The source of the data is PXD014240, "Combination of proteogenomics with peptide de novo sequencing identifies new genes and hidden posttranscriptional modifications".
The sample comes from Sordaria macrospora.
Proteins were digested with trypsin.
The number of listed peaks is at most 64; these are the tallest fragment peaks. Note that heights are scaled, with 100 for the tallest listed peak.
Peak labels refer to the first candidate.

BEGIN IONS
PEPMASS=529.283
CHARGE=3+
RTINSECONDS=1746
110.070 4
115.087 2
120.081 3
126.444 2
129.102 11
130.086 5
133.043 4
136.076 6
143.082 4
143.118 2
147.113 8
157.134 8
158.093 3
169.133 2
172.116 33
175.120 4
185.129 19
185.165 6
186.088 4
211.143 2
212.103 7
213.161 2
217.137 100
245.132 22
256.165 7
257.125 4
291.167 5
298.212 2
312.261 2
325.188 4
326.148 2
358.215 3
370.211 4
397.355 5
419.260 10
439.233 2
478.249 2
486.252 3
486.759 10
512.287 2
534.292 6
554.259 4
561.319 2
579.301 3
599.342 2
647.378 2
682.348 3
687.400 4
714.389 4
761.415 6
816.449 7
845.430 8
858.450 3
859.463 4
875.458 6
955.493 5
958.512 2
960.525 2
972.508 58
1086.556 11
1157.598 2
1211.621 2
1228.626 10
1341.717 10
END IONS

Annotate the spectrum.
147.113 = y1; 291.167 = y3; 419.260 = y4; 534.292 = y5; 647.378 = y6; 761.415 = y7; 875.458 = y8; 972.508 = y9; 486.759 = y9^2; 1086.556 = y10; 1157.598 = y11; 579.301 = y11^2; 1228.626 = y12; 1341.717 = y13; 245.132 = b2; 358.215 = b3; 129.102 = y1-H2O; 130.086 = y1-NH3; 955.493 = y9-NH3; 478.249 = y9-NH3^2; 217.137 = a2; 115.087 = internal AA-CO; 143.082 = internal AA; 157.134 = internal LA-CO; 158.093 = internal AN-CO; 185.129 = internal LA; 186.088 = internal AN; 212.103 = internal NP; 256.165 = internal LAA; 257.125 = internal AAN; 298.212 = internal ILA; 326.148 = internal NPN; 370.211 = internal LAAN; 439.233 = internal PNNI; 554.259 = internal PNNID; 682.348 = internal PNNIDK

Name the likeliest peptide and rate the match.
MILAANPNNIDKGSK (high, 99%)

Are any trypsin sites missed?
Missed cleavages: 1; C-terminal to K12.